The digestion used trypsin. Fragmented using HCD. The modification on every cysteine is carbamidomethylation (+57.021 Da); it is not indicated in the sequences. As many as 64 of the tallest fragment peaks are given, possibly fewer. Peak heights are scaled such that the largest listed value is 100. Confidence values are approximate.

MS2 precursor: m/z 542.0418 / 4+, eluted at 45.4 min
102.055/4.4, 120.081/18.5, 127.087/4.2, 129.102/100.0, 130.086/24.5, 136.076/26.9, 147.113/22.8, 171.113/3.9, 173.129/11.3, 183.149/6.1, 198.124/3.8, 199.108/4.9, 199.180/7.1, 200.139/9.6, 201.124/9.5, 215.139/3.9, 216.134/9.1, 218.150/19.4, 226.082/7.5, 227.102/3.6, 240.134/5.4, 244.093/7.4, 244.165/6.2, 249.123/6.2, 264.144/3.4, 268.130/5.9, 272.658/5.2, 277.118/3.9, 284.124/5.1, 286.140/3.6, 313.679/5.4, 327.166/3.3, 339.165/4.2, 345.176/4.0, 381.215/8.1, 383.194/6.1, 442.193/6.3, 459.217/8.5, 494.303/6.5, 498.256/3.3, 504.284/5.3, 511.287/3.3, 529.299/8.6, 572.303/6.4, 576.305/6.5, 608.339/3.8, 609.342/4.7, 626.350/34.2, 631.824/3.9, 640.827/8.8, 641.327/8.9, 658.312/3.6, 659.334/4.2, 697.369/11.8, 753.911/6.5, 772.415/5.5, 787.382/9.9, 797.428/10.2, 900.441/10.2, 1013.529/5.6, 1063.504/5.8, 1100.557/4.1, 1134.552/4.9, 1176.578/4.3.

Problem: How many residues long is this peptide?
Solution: 18 residues.

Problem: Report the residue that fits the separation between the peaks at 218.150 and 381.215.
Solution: A gap of 163.065 fits tyrosine (Y), residue mass 163.063.

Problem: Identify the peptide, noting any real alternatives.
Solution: SKENISLLEKEREDLYAK, 0.99

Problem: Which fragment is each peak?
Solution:
imm(E) 102.055
y1-H2O 129.102
y1-NH3 130.086
imm(Y) 136.076
y1 147.113
b2-H2O 198.124
b2-NH3 199.108
y2-H2O 200.139
y2-NH3 201.124
b2 216.134
y2 218.150
b3-H2O 327.166
b3 345.176
y3 381.215
b4-NH3 442.193
b4 459.217
b5 572.303
y9^2 576.305
y10-H2O^2 631.824
y10^2 640.827
b6-H2O 641.327
b6 659.334
y11^2 697.369
y12^2 753.911
b7 772.415
y13^2 797.428

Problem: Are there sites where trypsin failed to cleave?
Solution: Count: 3. Location: after K2, K10 and R12.

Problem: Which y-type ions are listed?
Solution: y1, y2, y3, y9, y10, y11, y12 and y13.

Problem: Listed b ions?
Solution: b2, b3, b4, b5, b6 and b7.